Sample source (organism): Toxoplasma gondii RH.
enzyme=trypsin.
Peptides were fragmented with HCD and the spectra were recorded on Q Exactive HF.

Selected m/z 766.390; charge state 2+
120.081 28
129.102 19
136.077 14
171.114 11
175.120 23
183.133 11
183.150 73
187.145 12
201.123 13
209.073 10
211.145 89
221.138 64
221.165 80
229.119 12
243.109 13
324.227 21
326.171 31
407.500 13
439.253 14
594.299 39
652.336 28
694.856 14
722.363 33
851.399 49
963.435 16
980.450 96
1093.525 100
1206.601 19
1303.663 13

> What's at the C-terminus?
Arginine, R.

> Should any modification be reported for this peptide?
None.

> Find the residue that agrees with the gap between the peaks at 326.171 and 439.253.
Gap: 113.082 | Match: leucine or isoleucine (L/I) | Residue mass: 113.084

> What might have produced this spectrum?
LDPLLEEQFNTGR
Assignment confidence: 99%

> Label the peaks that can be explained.
120.081 is Imm-F, 175.120 is y1, 183.150 is int. PL-CO, 201.123 is a2, 211.145 is int. PL, 229.119 is b2, 324.227 is int. PLL, 326.171 is b3, 439.253 is b4, 594.299 is y5, 652.336 is y11++, 722.363 is y6, 851.399 is y7, 963.435 is y8-NH3, 980.450 is y8, 1093.525 is y9, 1206.601 is y10, 1303.663 is y11

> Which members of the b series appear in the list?
b2, b3 and b4.

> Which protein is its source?
40S ribosomal protein S8 (BN1205_006420, B6KGK3), residues 155 to 167.